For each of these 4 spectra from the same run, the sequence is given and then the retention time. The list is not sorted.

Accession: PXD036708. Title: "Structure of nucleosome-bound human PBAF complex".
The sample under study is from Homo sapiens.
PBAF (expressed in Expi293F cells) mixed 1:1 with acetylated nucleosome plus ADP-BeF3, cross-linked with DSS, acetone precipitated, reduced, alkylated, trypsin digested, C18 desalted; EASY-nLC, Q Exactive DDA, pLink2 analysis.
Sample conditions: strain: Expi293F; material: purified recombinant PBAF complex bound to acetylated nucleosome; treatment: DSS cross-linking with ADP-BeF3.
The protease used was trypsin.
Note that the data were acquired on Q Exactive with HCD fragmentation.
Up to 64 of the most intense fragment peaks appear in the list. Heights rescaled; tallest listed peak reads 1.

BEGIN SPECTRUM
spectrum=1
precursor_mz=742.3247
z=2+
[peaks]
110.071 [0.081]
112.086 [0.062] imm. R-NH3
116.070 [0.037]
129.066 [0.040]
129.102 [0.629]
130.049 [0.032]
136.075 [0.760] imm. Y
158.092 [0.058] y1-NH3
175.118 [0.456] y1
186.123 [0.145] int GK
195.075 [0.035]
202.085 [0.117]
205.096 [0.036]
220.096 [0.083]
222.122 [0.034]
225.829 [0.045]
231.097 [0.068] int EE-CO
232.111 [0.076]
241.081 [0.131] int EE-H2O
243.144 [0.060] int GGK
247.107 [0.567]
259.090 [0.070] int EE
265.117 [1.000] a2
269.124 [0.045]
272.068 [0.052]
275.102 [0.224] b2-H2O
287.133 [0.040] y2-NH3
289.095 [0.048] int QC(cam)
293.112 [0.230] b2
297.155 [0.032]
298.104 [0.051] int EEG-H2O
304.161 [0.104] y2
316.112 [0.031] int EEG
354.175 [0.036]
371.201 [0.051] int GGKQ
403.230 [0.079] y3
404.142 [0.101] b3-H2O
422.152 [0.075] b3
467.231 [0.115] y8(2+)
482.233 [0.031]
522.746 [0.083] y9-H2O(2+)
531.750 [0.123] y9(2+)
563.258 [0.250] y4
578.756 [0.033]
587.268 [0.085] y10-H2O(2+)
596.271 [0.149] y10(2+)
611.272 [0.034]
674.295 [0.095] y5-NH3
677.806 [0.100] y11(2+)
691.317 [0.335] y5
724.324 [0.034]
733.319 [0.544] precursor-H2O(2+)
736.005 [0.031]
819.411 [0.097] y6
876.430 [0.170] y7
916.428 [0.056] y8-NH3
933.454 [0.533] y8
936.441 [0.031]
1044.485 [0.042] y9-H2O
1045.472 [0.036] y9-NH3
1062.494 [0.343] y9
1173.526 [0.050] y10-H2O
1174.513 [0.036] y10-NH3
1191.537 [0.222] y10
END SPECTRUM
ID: EYEEGGKQC(cam)VER (prob. 99%)
Elution time: 13.2 minutes

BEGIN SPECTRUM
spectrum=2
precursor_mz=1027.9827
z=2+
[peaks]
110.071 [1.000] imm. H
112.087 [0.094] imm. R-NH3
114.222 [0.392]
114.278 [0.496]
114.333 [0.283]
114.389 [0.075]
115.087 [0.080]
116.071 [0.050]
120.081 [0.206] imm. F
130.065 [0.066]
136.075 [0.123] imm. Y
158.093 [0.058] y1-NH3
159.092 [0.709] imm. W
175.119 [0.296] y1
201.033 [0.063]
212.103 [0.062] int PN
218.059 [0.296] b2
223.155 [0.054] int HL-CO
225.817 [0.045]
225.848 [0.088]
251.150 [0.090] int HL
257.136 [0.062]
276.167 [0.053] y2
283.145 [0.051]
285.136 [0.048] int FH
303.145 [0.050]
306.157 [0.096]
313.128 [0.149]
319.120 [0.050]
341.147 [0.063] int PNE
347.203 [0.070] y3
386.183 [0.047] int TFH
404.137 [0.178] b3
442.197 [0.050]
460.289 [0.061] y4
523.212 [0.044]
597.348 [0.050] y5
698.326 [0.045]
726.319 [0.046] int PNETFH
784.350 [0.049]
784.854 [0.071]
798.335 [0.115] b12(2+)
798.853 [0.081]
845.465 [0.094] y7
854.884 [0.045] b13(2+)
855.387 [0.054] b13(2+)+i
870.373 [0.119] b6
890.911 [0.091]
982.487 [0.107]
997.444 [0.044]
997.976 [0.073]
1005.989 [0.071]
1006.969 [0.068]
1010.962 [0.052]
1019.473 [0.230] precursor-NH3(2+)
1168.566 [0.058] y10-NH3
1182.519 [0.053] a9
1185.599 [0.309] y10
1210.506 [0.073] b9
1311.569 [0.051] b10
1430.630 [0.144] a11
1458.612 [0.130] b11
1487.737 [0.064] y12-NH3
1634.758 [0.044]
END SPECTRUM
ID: GC(cam)WFYRPNETFHLATR (prob. 99%)
Elution time: 80.9 minutes

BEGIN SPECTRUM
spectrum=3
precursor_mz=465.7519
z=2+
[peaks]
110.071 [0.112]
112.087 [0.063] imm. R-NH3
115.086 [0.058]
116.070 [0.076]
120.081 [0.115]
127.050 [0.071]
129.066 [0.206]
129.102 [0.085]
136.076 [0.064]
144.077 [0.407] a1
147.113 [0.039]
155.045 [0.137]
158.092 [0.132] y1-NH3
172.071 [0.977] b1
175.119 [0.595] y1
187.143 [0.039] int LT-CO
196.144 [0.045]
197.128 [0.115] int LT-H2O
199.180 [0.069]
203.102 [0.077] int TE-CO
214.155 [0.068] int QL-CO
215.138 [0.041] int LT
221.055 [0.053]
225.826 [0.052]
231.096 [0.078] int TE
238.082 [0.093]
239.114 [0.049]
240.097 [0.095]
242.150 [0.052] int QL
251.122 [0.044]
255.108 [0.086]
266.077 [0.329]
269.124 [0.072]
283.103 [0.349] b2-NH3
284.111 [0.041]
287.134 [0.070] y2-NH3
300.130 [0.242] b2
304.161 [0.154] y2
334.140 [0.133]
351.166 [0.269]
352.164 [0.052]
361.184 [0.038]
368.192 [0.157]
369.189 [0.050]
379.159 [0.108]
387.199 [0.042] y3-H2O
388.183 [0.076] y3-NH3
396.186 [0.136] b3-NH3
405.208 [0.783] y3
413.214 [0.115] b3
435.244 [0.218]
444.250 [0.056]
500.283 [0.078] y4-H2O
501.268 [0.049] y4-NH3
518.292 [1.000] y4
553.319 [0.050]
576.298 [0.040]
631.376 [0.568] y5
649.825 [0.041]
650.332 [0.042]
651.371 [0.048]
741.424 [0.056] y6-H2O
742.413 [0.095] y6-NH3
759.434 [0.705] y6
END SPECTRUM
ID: (carb)-QQLLTER (prob. 90%)
Elution time: 44.8 minutes

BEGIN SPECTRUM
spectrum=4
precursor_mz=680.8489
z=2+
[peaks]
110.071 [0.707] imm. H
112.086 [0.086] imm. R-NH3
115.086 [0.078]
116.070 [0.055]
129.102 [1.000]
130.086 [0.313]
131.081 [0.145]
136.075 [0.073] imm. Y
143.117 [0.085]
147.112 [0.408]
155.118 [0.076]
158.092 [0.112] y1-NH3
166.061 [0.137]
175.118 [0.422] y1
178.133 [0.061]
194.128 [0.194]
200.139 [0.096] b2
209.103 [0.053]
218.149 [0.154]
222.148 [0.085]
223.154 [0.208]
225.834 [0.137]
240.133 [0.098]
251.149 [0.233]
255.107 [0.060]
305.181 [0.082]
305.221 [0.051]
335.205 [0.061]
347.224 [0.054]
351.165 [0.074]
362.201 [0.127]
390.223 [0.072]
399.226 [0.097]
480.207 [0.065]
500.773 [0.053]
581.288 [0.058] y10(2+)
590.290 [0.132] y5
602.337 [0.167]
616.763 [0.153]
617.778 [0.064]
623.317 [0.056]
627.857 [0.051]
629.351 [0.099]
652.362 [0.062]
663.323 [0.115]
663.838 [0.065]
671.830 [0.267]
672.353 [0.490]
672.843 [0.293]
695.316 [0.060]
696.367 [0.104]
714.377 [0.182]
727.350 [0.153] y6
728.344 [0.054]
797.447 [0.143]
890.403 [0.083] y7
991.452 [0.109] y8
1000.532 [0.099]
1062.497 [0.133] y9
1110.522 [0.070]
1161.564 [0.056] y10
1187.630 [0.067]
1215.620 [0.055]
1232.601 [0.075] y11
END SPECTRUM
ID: KAVATYHANTER (prob. 99%)
Elution time: 10.7 minutes